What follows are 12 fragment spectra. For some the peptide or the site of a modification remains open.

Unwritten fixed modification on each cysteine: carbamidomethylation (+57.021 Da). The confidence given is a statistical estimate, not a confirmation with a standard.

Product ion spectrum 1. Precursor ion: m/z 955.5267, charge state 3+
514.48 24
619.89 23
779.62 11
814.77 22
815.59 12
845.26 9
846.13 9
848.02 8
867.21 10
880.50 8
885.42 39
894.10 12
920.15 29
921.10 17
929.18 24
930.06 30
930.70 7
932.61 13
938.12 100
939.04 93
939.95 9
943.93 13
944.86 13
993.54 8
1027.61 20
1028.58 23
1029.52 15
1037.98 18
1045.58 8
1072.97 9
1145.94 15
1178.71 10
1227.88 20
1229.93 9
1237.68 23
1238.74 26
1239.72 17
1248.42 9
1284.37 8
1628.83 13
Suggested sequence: EAVIYSLDERPLGLAPLPGAAFNVPVR (0.60)
Precursor neutral mass: 2863.558 Da
Annotation: 514.48 is y10^2+, 814.77 is b15^2+, 845.26 is y17^2+, 930.70 is y9, 1027.61 is y10, 1237.68 is y12, 1238.74 is b24-H2O^2+

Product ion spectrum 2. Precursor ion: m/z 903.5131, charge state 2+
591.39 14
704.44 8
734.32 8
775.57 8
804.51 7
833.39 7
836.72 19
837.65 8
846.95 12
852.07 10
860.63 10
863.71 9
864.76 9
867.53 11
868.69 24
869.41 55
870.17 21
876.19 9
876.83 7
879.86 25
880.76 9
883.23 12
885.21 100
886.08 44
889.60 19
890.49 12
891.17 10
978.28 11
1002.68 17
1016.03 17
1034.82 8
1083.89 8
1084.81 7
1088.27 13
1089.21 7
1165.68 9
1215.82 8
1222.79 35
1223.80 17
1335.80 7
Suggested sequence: EIVEIGYLNALFVVAR (0.99)
Modified residues: none; Precursor mass error: +1.6 ppm; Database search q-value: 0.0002; Precursor neutral mass: 1805.012 Da; Order not shown by the fragments: E1-E4, F12-R16
Annotation: 591.39 is y5, 704.44 is y6, 775.57 is y7, 804.51 is b7, 889.60 is y8, 890.49 is y8 isotope, 1002.68 is y9, 1165.68 is y10, 1215.82 is b11, 1222.79 is y11, 1223.80 is y11 isotope, 1335.80 is y12

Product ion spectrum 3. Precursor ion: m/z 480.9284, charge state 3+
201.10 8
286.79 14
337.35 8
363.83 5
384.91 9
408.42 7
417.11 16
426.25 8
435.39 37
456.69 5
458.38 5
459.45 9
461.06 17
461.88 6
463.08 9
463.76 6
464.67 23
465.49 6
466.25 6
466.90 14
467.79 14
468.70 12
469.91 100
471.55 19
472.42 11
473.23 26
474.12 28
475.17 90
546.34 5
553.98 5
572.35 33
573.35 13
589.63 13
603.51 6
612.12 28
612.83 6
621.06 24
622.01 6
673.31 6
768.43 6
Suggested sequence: AEEKAPAATPQVTK (0.99)
Modified residues: none; Precursor mass error: +0.9 ppm; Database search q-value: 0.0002; Precursor neutral mass: 1439.763 Da; Order not shown by the fragments: A1-E2, E3-A5, P6-A8, P10-K14
Annotation: 201.10 is b2, 286.79 is y5^2+, 337.35 is y6^2+, 363.83 is y7-H2O^2+, 384.91 is b8^2+, 426.25 is b9-H2O^2+, 435.39 is b9^2+, 456.69 is y9^2+, 572.35 is y5, 573.35 is y5 isotope, 621.06 is y12^2+, 673.31 is y6, 768.43 is b8

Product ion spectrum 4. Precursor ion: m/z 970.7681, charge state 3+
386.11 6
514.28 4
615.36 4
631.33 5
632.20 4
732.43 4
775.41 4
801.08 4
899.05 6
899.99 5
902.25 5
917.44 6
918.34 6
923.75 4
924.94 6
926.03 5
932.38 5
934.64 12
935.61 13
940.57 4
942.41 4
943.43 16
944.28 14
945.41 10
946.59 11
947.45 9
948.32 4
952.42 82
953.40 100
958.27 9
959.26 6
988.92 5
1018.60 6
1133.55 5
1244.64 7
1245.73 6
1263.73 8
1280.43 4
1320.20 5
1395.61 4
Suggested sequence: VDADFLANVDALAEDAFDDQCTGANPR (0.90)
Modified residues: only the fixed ones; Precursor mass error: +1.7 ppm; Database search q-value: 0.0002; Precursor neutral mass: 2909.282 Da; Order not shown by the fragments: V1-A7, N8-L12, A13-A16, D19-Q20, G23-A24, P26-R27
Annotation: 386.11 is y3, 514.28 is y5, 615.36 is y6, 732.43 is b7, 775.41 is y7, 1018.60 is y9, 1133.55 is y10, 1244.64 is b12, 1245.73 is b12 isotope, 1280.43 is y11, 1320.20 is b25^2+

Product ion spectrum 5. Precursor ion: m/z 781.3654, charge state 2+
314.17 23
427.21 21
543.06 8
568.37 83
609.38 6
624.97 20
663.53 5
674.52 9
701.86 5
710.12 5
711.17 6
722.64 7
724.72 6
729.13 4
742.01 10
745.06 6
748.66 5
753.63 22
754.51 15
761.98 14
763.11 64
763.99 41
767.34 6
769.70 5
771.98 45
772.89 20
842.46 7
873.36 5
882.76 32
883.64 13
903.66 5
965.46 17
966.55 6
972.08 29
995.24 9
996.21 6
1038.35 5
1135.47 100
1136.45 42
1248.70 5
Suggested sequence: DVVLPPECEGFGDK (0.90)
Modified residues: only the fixed ones; Precursor mass error: +2.1 ppm; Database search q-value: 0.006; Precursor neutral mass: 1560.716 Da; Order not shown by the fragments: D1-V2, P6-K14
Annotation: 314.17 is b3, 427.21 is b4, 568.37 is y10^2+, 624.97 is y11^2+, 674.52 is y12^2+, 771.98 is precursor-H2O^2+, 1038.35 is y9, 1135.47 is y10, 1136.45 is y10 isotope, 1248.70 is y11

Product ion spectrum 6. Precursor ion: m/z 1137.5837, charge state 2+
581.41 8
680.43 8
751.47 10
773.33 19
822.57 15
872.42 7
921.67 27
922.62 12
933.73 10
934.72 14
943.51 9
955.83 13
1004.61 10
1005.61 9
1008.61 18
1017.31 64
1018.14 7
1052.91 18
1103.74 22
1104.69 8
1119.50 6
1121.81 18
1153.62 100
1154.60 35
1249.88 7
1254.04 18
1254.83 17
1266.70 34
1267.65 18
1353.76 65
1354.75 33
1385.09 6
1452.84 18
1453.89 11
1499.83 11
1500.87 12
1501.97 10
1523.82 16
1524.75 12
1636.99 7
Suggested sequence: AVAPGELLAVSLPLAVCYCDR (0.99)
Modified residues: only the fixed ones; Precursor mass error: -0.9 ppm; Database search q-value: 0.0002; Precursor neutral mass: 2273.153 Da; Order not shown by the fragments: A1-V2, P4-L7, P13-L14, C17-R21
Annotation: 751.47 is b8, 773.33 is y5, 822.57 is b9, 872.42 is y6, 921.67 is b10, 922.62 is b10 isotope, 943.51 is y7, 1008.61 is b11, 1017.31 is y18^2+, 1052.91 is y19^2+, 1103.74 is b12-H2O, 1104.69 is b12-H2O isotope, 1121.81 is b12, 1153.62 is y9, 1154.60 is y9 isotope, 1266.70 is y10, 1267.65 is y10 isotope, 1353.76 is y11, 1354.75 is y11 isotope, 1385.09 is b15-H2O, 1452.84 is y12, 1453.89 is y12 isotope, 1523.82 is y13, 1524.75 is y13 isotope, 1636.99 is y14

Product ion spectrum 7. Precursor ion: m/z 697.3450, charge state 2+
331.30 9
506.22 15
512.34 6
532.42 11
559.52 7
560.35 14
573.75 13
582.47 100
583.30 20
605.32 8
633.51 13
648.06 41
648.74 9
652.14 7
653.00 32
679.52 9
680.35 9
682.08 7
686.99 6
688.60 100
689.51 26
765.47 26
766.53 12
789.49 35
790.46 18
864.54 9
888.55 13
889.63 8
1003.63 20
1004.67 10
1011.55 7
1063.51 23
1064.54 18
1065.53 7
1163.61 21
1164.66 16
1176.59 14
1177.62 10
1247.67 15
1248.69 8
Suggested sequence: VMCDVTKNDIAK (0.99)
Modified residues: only the fixed ones; Precursor mass error: +1.0 ppm; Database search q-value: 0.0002; Precursor neutral mass: 1392.675 Da; Order not shown by the fragments: T6-K7, N8-D9
Annotation: 331.30 is y3, 506.22 is b4, 532.42 is b9^2+, 560.35 is y5, 582.47 is y10^2+, 605.32 is b5, 648.06 is y11^2+, 688.60 is precursor-H2O^2+, 789.49 is y7, 790.46 is y7 isotope, 888.55 is y8, 889.63 is y8 isotope, 1003.63 is y9, 1004.67 is y9 isotope, 1063.51 is b9, 1064.54 is b9 isotope, 1163.61 is y10, 1164.66 is y10 isotope, 1176.59 is b10, 1177.62 is b10 isotope, 1247.67 is b11, 1248.69 is b11 isotope

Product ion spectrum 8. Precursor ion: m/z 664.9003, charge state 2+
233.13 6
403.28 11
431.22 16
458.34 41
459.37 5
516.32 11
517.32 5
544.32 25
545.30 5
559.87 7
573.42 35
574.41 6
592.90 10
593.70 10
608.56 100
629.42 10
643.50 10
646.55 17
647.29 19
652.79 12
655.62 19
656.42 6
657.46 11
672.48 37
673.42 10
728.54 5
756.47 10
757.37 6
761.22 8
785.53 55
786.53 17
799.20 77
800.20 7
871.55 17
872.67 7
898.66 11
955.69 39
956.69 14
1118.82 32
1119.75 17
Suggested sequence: LPYGLLVDGLLR (0.99)
Modified residues: none; Precursor mass error: -0.2 ppm; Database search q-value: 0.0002; Precursor neutral mass: 1327.786 Da; Order not shown by the fragments: G9-R12
Annotation: 403.28 is a4, 431.22 is b4, 458.34 is y4, 459.37 is y4 isotope, 516.32 is a5, 544.32 is b5, 545.30 is b5 isotope, 559.87 is y10^2+, 573.42 is y5, 574.41 is y5 isotope, 608.56 is y11^2+, 629.42 is a6, 657.46 is b6, 672.48 is y6, 673.42 is y6 isotope, 728.54 is a7, 756.47 is b7, 757.37 is b7 isotope, 785.53 is y7, 786.53 is y7 isotope, 871.55 is b8, 872.67 is b8 isotope, 898.66 is y8, 955.69 is y9, 956.69 is y9 isotope, 1118.82 is y10, 1119.75 is y10 isotope

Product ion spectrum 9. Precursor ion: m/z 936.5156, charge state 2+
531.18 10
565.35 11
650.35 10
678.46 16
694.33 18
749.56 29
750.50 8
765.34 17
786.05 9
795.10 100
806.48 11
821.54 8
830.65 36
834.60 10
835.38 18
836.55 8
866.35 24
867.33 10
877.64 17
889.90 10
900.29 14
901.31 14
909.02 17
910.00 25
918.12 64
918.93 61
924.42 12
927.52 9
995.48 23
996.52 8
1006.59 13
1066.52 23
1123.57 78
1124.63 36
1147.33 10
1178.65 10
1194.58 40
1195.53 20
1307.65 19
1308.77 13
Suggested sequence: VLAPLALAGAETAYDVAAR (0.99)
Modified residues: none; Precursor mass error: +0.7 ppm; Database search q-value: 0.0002; Precursor neutral mass: 1871.017 Da; Order not shown by the fragments: V1-L2, P4-A6, D15-R19
Annotation: 531.18 is y5, 565.35 is b6, 678.46 is b7, 694.33 is y6, 749.56 is b8, 750.50 is b8 isotope, 765.34 is y7, 795.10 is y16^2+, 806.48 is b9, 821.54 is y17-H2O^2+, 830.65 is y17^2+, 866.35 is y8, 867.33 is y8 isotope, 877.64 is b10, 927.52 is precursor-H2O^2+, 995.48 is y9, 996.52 is y9 isotope, 1006.59 is b11, 1066.52 is y10, 1123.57 is y11, 1124.63 is y11 isotope, 1178.65 is b13, 1194.58 is y12, 1195.53 is y12 isotope, 1307.65 is y13, 1308.77 is y13 isotope

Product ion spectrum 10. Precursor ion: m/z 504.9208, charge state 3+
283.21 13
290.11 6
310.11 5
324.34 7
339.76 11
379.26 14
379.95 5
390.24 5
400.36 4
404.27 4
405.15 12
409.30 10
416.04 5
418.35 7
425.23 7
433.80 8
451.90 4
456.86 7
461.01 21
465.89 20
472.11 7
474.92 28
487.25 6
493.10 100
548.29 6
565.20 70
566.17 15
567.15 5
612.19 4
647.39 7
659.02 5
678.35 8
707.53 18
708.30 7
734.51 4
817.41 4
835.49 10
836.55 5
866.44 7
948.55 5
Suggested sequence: VPTHIVSTICDDR (0.99)
Modified residues: only the fixed ones; Precursor mass error: +0.2 ppm; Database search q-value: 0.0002; Precursor neutral mass: 1511.741 Da; Order not shown by the fragments: T3-I5, D12-R13
Annotation: 283.21 is y4^2+, 290.11 is y2, 324.34 is b6^2+, 339.76 is y5^2+, 390.24 is y6^2+, 405.15 is y3, 409.30 is b8-H2O^2+, 418.35 is b8^2+, 433.80 is y7^2+, 465.89 is b9-H2O^2+, 474.92 is b9^2+, 548.29 is b5, 565.20 is y4, 566.17 is y4 isotope, 647.39 is b6, 659.02 is y11^2+, 678.35 is y5, 707.53 is y12^2+, 734.51 is b7, 817.41 is b8-H2O, 835.49 is b8, 836.55 is b8 isotope, 866.44 is y7, 948.55 is b9

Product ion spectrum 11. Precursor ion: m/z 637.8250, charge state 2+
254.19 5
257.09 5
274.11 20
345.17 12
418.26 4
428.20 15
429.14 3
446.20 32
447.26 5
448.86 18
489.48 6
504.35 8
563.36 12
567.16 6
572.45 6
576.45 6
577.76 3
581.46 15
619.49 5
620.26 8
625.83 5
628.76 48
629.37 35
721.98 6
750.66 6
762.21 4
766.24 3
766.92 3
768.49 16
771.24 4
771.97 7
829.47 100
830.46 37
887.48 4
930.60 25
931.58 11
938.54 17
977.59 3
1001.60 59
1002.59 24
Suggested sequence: LCATPEVDTLR (0.99)
Modified residues: only the fixed ones; Precursor mass error: +1.4 ppm; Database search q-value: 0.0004; Precursor neutral mass: 1273.635 Da; Order not shown by the fragments: P5-V7, D8-R11
Annotation: 257.09 is b2-NH3, 274.11 is b2, 345.17 is b3, 418.26 is a4, 428.20 is b4-H2O, 429.14 is b4-H2O isotope, 446.20 is b4, 447.26 is b4 isotope, 504.35 is y4, 581.46 is y10^2+, 628.76 is precursor-H2O^2+, 829.47 is y7, 830.46 is y7 isotope, 930.60 is y8, 931.58 is y8 isotope, 1001.60 is y9, 1002.59 is y9 isotope

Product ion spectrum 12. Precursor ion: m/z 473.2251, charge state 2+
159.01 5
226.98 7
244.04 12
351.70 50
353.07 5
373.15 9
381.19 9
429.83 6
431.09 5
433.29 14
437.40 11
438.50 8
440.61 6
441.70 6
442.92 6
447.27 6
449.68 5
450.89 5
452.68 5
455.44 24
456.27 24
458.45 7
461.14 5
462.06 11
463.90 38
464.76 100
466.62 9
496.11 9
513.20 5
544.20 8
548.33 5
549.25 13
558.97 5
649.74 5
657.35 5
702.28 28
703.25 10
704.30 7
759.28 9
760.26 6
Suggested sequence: WGPGDTANK (0.99)
Modified residues: none; Precursor mass error: +0.5 ppm; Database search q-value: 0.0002; Precursor neutral mass: 944.436 Da; Order not shown by the fragments: P3-G4, T6-K9
Annotation: 244.04 is b2, 351.70 is y7^2+, 433.29 is y4, 463.90 is precursor-H2O^2+, 513.20 is b5, 548.33 is y5, 702.28 is y7, 703.25 is y7 isotope, 759.28 is y8

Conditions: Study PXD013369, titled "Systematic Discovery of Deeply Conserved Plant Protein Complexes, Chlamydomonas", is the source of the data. Biological source: Chlamydomonas reinhardtii. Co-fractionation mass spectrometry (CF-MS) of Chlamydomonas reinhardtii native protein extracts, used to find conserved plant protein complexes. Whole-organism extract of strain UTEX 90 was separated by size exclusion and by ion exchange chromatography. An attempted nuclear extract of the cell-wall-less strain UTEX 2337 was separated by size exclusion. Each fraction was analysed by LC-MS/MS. Enzyme used for proteolysis: trypsin. The fragment scans are low resolution (about ±0.5 m/z).